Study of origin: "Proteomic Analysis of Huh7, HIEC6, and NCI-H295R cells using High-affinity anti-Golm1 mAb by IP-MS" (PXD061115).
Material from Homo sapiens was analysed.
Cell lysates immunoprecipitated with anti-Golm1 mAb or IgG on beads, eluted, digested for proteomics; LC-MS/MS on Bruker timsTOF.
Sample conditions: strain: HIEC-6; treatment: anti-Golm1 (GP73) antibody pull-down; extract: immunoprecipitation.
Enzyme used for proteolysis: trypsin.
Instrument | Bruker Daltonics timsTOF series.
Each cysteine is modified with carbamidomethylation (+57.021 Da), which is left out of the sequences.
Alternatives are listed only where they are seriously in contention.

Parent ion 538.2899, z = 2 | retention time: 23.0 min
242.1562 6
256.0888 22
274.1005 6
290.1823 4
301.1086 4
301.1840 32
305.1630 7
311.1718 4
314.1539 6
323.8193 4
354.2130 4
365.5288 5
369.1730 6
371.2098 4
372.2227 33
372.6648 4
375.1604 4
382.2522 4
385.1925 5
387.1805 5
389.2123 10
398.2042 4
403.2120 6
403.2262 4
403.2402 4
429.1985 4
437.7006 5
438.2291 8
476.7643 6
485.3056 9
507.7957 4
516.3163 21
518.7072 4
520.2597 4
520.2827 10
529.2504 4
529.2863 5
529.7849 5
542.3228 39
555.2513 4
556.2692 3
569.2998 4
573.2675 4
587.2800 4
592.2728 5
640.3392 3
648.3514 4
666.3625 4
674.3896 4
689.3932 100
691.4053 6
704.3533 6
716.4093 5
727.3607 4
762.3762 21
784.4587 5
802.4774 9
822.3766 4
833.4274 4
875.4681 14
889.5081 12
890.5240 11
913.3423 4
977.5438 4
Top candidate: [Acetyl]-GSSIFGLAPGK - 85%
Calculated monoisotopic mass: 1074.5710 Da
Cleavages seen: 7 of 10
Observed mass: 1074.565 Da
Fragment assignments: {"b3-18": 256.0888, "b3": 274.1005, "y3": 301.1840, "y4-18": 354.2130, "b4-18": 369.1730, "y4": 372.2227, "b4": 387.1805, "int. FGLA": 389.2123, "y5": 485.3056, "precursor-18^2": 529.2863, "precursor-17^2": 529.7849, "y6": 542.3228, "b6-18": 573.2675, "y7": 689.3932, "b7": 704.3533, "y8": 802.4774, "y9": 889.5081}